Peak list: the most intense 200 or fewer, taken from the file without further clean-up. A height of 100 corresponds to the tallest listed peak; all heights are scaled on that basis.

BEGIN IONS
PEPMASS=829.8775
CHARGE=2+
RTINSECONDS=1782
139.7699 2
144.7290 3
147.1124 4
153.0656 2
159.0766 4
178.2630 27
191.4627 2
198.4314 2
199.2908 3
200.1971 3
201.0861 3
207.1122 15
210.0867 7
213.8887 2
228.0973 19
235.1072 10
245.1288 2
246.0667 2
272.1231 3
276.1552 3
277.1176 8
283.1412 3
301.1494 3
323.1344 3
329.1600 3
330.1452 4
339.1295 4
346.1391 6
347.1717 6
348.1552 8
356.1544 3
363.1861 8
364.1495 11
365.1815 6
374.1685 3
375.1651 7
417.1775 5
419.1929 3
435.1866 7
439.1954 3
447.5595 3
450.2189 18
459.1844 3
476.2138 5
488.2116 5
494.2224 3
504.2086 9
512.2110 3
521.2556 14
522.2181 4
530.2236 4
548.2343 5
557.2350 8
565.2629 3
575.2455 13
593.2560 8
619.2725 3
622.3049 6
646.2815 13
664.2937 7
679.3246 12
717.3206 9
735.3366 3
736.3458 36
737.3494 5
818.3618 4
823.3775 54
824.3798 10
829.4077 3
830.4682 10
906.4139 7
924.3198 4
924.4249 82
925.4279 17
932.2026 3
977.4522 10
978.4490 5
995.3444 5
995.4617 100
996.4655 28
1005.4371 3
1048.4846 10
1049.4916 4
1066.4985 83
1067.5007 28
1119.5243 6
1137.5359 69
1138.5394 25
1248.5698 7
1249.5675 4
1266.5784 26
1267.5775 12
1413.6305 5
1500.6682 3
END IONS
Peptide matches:
#1 GTSFEAAATSGGTASSEK [near certain, 99%]
Modifications: none | Molecular formula: C67H107N19O30 | Error: -1.6 ppm | Observed mass: 1657.740 Da
Interpreted peaks: y11 (995.4617), y12 (1066.4985), y10 (924.4249), y13 (1137.5359), y9 (823.3775), y8 (736.3458), y12+i (1067.5007), y11+i (996.4655), y14 (1266.5784), y13+i (1138.5394), b3-H2O (228.0973), y4 (450.2189), y10+i (925.4279), int. SF-CO (207.1122), y5 (521.2556), b6-H2O (575.2455), b7-H2O (646.2815), y7 (679.3246), y14+i (1267.5775), int. SFE (364.1495), y11-H2O (977.4522), y12-H2O (1048.4846), int. SF (235.1072), y9+i (824.3798), b5-H2O (504.2086), b8-H2O (717.3206), b6 (593.2560), int. FEA (348.1552), int. FE (277.1176), y3 (363.1861), y14-H2O (1248.5698), b4-H2O (375.1651), b7 (664.2937), int. SFEA (435.1866), y10-H2O (906.4139), y13-H2O (1119.5243), int. SFE-H2O (346.1391), y6 (622.3049), y8+i (737.3494), y11-H2O+i (978.4490), b9-H2O (818.3618), b5 (522.2181), int. FEA-H2O (330.1452), y12-H2O+i (1049.4916), b2 (159.0766), y1 (147.1124), y14-H2O+i (1249.5675), int. FEAA (419.1929), y16 (1500.6682), int. EAA (272.1231), b8 (735.3366), a5 (494.2224), y2 (276.1552), a6 (565.2629), int. EA (201.0861)

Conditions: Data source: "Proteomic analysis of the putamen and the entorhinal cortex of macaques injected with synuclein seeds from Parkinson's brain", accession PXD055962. Recorded for this sample: organism: Papio (baboon). Proteins were digested with trypsin. MS2 spectra: HCD, acquired on Orbitrap Fusion Lumos.